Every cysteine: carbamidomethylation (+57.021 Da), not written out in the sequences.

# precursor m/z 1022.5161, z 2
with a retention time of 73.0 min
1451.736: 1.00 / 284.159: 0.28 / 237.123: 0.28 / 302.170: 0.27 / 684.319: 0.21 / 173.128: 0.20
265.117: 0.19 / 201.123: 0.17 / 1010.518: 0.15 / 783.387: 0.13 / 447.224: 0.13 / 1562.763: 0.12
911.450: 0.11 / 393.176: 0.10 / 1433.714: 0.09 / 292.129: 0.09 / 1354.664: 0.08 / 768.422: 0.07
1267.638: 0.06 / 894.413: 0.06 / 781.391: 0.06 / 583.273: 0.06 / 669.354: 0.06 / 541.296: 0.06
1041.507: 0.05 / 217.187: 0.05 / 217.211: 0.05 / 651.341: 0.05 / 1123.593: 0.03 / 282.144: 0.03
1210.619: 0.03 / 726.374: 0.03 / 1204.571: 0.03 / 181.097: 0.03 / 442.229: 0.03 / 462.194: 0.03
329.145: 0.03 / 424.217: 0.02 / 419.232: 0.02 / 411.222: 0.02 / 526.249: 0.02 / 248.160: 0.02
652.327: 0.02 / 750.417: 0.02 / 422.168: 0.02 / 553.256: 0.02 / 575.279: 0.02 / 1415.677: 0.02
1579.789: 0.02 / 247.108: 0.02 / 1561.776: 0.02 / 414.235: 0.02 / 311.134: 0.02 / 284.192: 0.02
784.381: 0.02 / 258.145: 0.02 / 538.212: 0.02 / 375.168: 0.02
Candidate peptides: {"SITYQPSGSIVQVTGDYTK": 0.99}
Modified residues: none | Molecular formula: C90H142N22O32 | Monoisotopic mass: 2043.0161 Da | Mass error: +0.8 ppm | Intensity explained: 86% | From protein: ATP-dependent zinc metalloprotease FtsH (ftsH, A0AAX1K1F0) | Location: 57-75 | Species: Streptococcus mutans | Measured neutral mass: 2043.018 Da | Stretches of unproven order: S1-I2, T18-K19
Peak labels: a2 173.128; b2 201.123; TY-CO internal 237.123; TY-H2O internal 247.108; y2 248.160; GSI internal 258.145; TY internal 265.117; b3-H2O 284.159; YQ internal 292.129; b3 302.170; PSGS internal 329.145; TYQ-H2O internal 375.168; TYQ internal 393.176; y3 411.222; PSGSI internal 442.229; b4-H2O 447.224; y4 526.249; PSGSIV internal 541.296; b5-H2O 575.279; y5 583.273; y6 684.319; y14^2+ 726.374; y15-H2O^2+ 781.391; y7 783.387; y8-NH3 894.413; y8 911.450; y9 1010.518; y10 1123.593; y11 1210.619; y12 1267.638; y13 1354.664; y14-H2O 1433.714; y14 1451.736; y15-H2O 1561.776; y15-NH3 1562.763; y15 1579.789

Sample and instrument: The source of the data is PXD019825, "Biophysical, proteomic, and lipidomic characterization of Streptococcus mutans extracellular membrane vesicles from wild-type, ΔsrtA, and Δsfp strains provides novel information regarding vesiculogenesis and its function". The specimen is from Streptococcus mutans serotype C. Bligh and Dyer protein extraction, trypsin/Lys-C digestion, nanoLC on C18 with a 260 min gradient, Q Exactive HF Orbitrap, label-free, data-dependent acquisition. Sample details: material: cytoplasmic membrane; medium: Terleckyj defined medium; genotype: srtA deletion. The digest was prepared with trypsin. The spectra were recorded on Q Exactive HF.